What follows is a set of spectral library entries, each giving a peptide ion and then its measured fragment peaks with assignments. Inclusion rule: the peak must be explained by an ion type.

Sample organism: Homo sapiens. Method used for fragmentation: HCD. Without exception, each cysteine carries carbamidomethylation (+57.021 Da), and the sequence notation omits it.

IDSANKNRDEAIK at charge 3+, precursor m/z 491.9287
129.103 | 16 = y1-H2O; 130.087 | 13 = y1-NH3; 131.081 | 2 = int(SA-CO); 147.113 | 23 = y1; 159.077 | 2 = int(SA); 201.124 | 17 = a2; 203.067 | 2 = int(DS); 229.119 | 18 = b2; 260.198 | 5 = y2; 331.234 | 4 = y3;
415.890 | 9 = y11+++; 454.233 | 6 = y12+++; 460.277 | 4 = y4; 485.925 | 7 = prec-H2O+++; 487.274 | 2 = y8++; 544.297 | 5 = y9++; 579.816 | 7 = y10++; 598.785 | 2 = b11-H2O++; 599.278 | 3 = b11-NH3++; 607.793 | 10 = b11++;
614.325 | 2 = y11-H2O++; 614.822 | 4 = y11-NH3++; 623.332 | 57 = y11++; 664.330 | 3 = b12++; 671.840 | 11 = y12-H2O++; 672.336 | 12 = y12-NH3++; 680.845 | 100 = y12++; 845.450 | 2 = y7; 1214.576 | 4 = b11
Conf.: 0.99

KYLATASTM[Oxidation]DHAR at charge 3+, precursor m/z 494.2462
110.072 | 26 = imm H; 136.076 | 72 = imm Y; 145.098 | 29 = int(AT-CO); 155.082 | 16 = int(AT-H2O); 157.134 | 24 = int(LA-CO); 173.093 | 27 = int(AT); 175.120 | 50 = y1; 185.129 | 27 = int(LA); 192.112 | 12 = y3++; 242.114 | 10 = int(TAS-H2O);
246.157 | 36 = y2; 249.161 | 71 = int(YL-CO); 260.125 | 13 = int(TAS); 268.166 | 15 = int(LAT-H2O); 274.156 | 16 = b2-H2O; 275.140 | 17 = b2-NH3; 277.156 | 49 = int(YL); 286.177 | 19 = int(LAT); 292.166 | 14 = b2; 323.143 | 12 = y5++;
348.193 | 14 = int(YLA); 373.667 | 13 = y6++; 383.216 | 100 = y3; 385.185 | 13 = y7-CH4SO++; 387.240 | 14 = b3-H2O; 405.251 | 13 = b3; 417.183 | 27 = y7++; 420.703 | 11 = y8-CH4SO++; 452.702 | 16 = y8++; 476.288 | 14 = b4;
498.243 | 65 = y4; 503.226 | 17 = y9++; 538.745 | 12 = y10++; 559.326 | 15 = b5-H2O; 577.337 | 12 = b5; 581.281 | 44 = y5-CH4SO; 645.279 | 29 = y5; 648.373 | 13 = b6; 682.328 | 32 = y6-CH4SO; 746.327 | 24 = y6;
769.362 | 56 = y7-CH4SO; 833.359 | 53 = y7; 840.398 | 36 = y8-CH4SO; 904.397 | 30 = y8; 941.447 | 26 = y9-CH4SO; 1005.444 | 18 = y9; 1012.483 | 31 = y10-CH4SO; 1076.482 | 19 = y10
Conf.: 0.99

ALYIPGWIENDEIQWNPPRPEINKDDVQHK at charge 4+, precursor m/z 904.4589
249.160 | 20 = int(LY-CO); 266.161 | 11 = y2-H2O; 277.154 | 5 = int(LY); 284.172 | 19 = y2; 341.161 | 51 = int(PGW); 348.192 | 100 = b3; 359.120 | 5 = int(END); 394.221 | 5 = y3-H2O; 395.203 | 5 = y3-NH3; 433.281 | 10 = a4;
454.245 | 16 = int(IPGW); 461.277 | 7 = b4; 511.300 | 15 = y4; 626.327 | 12 = y5; 697.333 | 7 = int(PGWIEN); 741.352 | 6 = y6; 788.420 | 5 = y13++; 827.936 | 7 = y14-H2O++; 836.943 | 46 = y14++; 851.428 | 6 = y7-H2O;
885.464 | 4 = y15-NH3++; 893.967 | 16 = y15++; 978.496 | 5 = y16-NH3++; 987.006 | 19 = y16++; 1042.525 | 8 = y17-NH3++; 1043.024 | 12 = y17-NH3++ isotope; 1051.042 | 8 = y17++; 1051.542 | 12 = y17++ isotope; 1052.192 | 19 = y26+++; 1107.576 | 7 = y18++;
1163.588 | 7 = y19-NH3++; 1172.090 | 7 = y19++; 1172.599 | 12 = y19++ isotope; 1229.620 | 5 = y20++; 1230.114 | 9 = y20++ isotope; 1278.124 | 7 = y21-NH3++; 1286.642 | 10 = y21++; 1322.661 | 5 = y11; 1342.162 | 5 = y22-H2O++; 1342.650 | 12 = y22-NH3++;
1351.160 | 16 = y22++; 1407.696 | 8 = y23++; 1672.884 | 6 = y14
Conf.: 0.99

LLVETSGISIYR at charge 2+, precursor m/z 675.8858
136.075 | 4 = imm Y; 175.119 | 18 = y1; 185.164 | 7 = int(LV-CO); 199.180 | 81 = a2; 201.123 | 16 = int(IS); 213.087 | 2 = int(ET-H2O); 213.160 | 8 = int(LV); 227.175 | 100 = b2; 229.118 | 20 = int(VE); 231.097 | 2 = int(ET);
312.155 | 4 = int(VET-H2O); 314.207 | 2 = int(ISI); 321.157 | 4 = y2-NH3; 326.242 | 14 = b3; 330.166 | 4 = int(VET); 338.181 | 9 = y2; 342.201 | 5 = int(LVE); 359.193 | 1 = int(TSGI); 427.291 | 1 = a4; 439.739 | 4 = y8-H2O++;
451.265 | 6 = y3; 455.285 | 5 = b4; 538.298 | 33 = y4; 553.797 | 7 = y10-H2O++; 651.383 | 9 = y5; 708.402 | 41 = y6; 795.434 | 54 = y7; 878.471 | 4 = y8-H2O; 896.482 | 93 = y8; 1007.520 | 16 = y9-H2O;
1025.525 | 92 = y9; 1106.578 | 5 = y10-H2O; 1124.594 | 89 = y10; 1237.675 | 5 = y11
Conf.: 0.99

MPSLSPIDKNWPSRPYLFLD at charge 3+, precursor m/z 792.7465
104.053 | 54 = imm M; 120.081 | 100 = imm F; 134.045 | 14 = y1; 136.076 | 25 = imm Y; 157.098 | 6 = int(PS-CO); 159.092 | 23 = imm W; 173.129 | 8 = int(SL-CO); 185.092 | 12 = int(PS); 201.106 | 10 = a2; 201.124 | 8 = int(SL);
229.100 | 16 = b2; 233.165 | 22 = int(LF-CO); 247.129 | 43 = y2; 261.161 | 18 = int(LF); 280.165 | 10 = int(PSL-H2O); 298.122 | 8 = b3-H2O; 298.176 | 8 = int(PSL); 316.132 | 17 = b3; 385.208 | 12 = int(PSLS); 401.219 | 7 = a4;
411.210 | 9 = b4-H2O; 429.217 | 6 = b4; 516.249 | 16 = b5; 726.385 | 7 = b7; 841.413 | 7 = b8; 930.987 | 10 = y15++; 931.490 | 14 = y15++ isotope; 935.462 | 6 = b16++; 974.513 | 16 = y16++; 992.015 | 37 = b17++;
1065.550 | 54 = b18++; 1074.565 | 12 = y18++; 1075.067 | 18 = y18++ isotope; 1107.588 | 43 = y9; 1123.095 | 11 = y19++; 1123.589 | 18 = y19++ isotope; 1293.663 | 8 = y10
Conf.: 0.99

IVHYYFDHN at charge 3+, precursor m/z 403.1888
110.071 | 100 = imm H; 120.081 | 31 = imm F; 133.061 | 5 = y1; 136.075 | 64 = imm Y; 185.165 | 7 = a2; 209.140 | 21 = int(VH-CO); 237.134 | 91 = int(VH); 253.093 | 19 = y2-NH3; 270.118 | 31 = y2; 273.134 | 6 = int(HY-CO);
301.130 | 25 = int(HY); 350.217 | 32 = b3; 385.147 | 34 = y3; 400.201 | 28 = int(VHY); 489.698 | 7 = y7-NH3++; 498.201 | 57 = y7++; 514.207 | 9 = y4-H2O; 532.217 | 28 = y4; 547.739 | 42 = y8++; 695.281 | 38 = y5;
840.333 | 17 = y6-H2O; 841.325 | 8 = y6-NH3; 858.337 | 79 = y6
Conf.: 0.99